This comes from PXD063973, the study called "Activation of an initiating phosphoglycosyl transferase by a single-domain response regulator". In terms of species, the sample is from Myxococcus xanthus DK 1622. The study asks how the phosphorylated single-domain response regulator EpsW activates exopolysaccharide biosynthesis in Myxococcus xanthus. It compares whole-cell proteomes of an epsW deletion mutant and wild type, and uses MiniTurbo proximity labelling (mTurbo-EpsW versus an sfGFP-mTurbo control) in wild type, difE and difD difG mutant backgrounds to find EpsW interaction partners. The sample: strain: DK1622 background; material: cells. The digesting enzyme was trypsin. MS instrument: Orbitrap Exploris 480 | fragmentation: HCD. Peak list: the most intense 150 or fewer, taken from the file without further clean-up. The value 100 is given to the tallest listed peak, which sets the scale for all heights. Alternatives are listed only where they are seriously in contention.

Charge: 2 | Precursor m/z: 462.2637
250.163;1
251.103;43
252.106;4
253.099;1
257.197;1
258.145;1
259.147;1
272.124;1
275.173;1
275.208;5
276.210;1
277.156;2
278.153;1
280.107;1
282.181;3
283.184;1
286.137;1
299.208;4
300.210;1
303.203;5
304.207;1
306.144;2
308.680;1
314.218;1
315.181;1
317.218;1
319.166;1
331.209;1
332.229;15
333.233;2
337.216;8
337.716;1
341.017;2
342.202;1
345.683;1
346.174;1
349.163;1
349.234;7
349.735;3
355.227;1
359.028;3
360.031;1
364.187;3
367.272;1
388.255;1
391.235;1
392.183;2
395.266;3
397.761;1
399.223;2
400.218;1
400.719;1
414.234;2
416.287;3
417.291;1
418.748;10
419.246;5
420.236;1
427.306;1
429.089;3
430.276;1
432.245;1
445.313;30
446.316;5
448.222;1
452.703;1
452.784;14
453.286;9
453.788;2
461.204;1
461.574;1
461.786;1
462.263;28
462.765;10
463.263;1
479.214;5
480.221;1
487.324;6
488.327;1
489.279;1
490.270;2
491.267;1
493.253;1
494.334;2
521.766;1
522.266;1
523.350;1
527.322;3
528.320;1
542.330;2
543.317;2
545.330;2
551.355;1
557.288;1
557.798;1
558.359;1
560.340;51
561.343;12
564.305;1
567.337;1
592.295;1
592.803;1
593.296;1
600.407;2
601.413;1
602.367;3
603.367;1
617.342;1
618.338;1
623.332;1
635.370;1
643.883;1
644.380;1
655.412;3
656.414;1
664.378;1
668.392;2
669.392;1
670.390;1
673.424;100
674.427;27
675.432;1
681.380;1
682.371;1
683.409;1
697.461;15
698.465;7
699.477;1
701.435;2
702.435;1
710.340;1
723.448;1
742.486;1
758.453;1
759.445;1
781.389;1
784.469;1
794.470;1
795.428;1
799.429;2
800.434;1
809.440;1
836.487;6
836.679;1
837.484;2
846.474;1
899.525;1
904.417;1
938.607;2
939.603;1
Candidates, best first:
1) SYIDIGKK: 99%
Modifications: none
Mass error: +0.5 ppm
Explained intensity: 70%
Organism: Myxococcus xanthus
Neutral mass: 922.513 Da
Specificity: one end was not made by the enzyme
Explained peaks: 251.103 b2+, 252.106 b2+ M+1, 257.197 y2-H2O+, 275.208 y2+, 276.210 y2+ M+1, 277.156 int. YI, 286.137 int. DIG, 299.208 int. IGK, 300.210 int. IGK M+1, 314.218 y3-H2O+, 332.229 y3+, 333.233 y3+ M+1, 337.216 y6++, 337.716 y6++ M+1, 342.202 int. IDI, 346.174 b3-H2O+, 364.187 b3+, 392.183 int. YID, 399.223 int. IDIG, 414.234 int. DIGK, 418.748 y7++, 419.246 y7++ M+1, 427.306 y4-H2O+, 445.313 y4+, 446.316 y4+ M+1, 462.263 parent++, 462.765 parent++ M+1, 463.263 parent++ M+2, 479.214 b4+, 480.221 b4+ M+1, 542.330 y5-H2O+, 543.317 y5-NH3+, 560.340 y5+, 561.343 y5+ M+1, 564.305 a5+, 592.295 b5+, 655.412 y6-H2O+, 656.414 y6-H2O+ M+1, 673.424 y6+, 674.427 y6+ M+1, 675.432 y6+ M+2, 836.487 y7+, 837.484 y7+ M+1